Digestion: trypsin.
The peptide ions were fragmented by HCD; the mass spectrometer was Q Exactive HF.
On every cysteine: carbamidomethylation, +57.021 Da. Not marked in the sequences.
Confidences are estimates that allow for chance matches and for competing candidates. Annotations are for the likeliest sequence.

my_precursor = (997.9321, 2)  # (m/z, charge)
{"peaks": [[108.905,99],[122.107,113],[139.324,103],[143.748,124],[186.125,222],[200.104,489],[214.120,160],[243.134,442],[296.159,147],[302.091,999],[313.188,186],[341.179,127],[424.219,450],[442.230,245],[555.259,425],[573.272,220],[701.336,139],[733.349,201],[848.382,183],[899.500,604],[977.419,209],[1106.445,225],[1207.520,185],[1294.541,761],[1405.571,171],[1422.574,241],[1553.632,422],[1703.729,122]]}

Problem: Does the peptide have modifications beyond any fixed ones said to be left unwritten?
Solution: Negative.

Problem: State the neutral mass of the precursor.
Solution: 1993.850 Da, i.e. (m/z − 1.00728) × 2.

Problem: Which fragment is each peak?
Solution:
200.104: internal-AQ
243.134: b2
296.159: b3-H2O
313.188: internal-LAQ
424.219: b4-H2O
442.230: b4
555.259: b5-H2O
573.272: b5
701.336: b6
733.349: y6
848.382: y7
977.419: y8
1106.445: y9
1207.520: y10
1294.541: y11
1405.571: y12-NH3
1422.574: y12
1553.632: y13

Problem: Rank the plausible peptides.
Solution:
1. ELAQMQSTEEDSENQQK: 99%